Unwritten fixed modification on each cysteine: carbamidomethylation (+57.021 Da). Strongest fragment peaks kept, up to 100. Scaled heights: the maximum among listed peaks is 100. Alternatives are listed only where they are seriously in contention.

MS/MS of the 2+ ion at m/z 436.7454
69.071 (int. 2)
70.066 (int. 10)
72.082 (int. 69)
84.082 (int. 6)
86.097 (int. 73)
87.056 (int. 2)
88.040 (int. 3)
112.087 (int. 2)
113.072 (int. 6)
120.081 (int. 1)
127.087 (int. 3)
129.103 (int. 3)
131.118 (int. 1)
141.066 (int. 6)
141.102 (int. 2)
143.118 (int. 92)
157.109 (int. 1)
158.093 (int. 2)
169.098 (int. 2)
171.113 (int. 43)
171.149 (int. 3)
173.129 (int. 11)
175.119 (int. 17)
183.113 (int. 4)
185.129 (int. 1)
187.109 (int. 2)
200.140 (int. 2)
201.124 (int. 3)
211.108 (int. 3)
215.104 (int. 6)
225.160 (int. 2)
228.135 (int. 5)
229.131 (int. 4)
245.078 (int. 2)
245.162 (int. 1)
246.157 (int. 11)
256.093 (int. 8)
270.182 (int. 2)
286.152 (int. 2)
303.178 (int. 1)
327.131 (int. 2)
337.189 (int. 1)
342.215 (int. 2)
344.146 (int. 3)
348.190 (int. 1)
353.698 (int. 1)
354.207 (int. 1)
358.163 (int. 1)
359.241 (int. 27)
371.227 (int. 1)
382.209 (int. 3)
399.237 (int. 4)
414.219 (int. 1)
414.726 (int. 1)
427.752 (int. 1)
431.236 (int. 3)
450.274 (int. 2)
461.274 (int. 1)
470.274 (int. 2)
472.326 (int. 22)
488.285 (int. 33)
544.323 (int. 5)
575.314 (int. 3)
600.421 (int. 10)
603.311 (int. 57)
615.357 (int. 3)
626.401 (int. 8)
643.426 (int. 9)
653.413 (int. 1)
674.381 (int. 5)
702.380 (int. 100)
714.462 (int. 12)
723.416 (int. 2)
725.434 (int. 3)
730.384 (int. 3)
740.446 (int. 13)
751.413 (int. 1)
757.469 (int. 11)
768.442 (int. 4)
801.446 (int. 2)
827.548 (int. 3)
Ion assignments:
175.119,y1
246.157,y2
359.241,y3
488.285,y4
603.311,y5
702.380,y6
801.446,y7
171.113,b2
270.182,b3
157.109,y1-H2O
158.093,y1-NH3
229.131,y2-NH3
342.215,y3-NH3
470.274,y4-H2O
143.118,a2
185.129,LA internal
187.109,VD-CO internal
215.104,VD internal
245.078,DE internal
344.146,VDE internal
358.163,DEL internal
72.082,imm(V)
86.097,imm(L/I)
88.040,imm(D)
112.087,imm(R-NH3)
Sequences that fit:
1) AVVDELAR: near certain, 99%
Calculated monoisotopic mass: 871.4763 Da
Matched intensity: 70%
Bond coverage: 7 of 7
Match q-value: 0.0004
Measured neutral mass: 871.476 Da

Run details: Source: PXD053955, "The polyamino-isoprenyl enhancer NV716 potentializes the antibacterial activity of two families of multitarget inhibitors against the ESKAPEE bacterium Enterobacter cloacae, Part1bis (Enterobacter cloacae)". The sample was obtained from Enterobacter cloacae. Conditions of this sample: strain: ATCC 23355; material: cell lysate; extract: streptavidin enrichment of click-labelled proteins. The enzyme used for digestion was trypsin. Spectra were acquired on Q Exactive Plus. Fragment peaks have been charge-reduced to 1+ wherever their charge could be determined.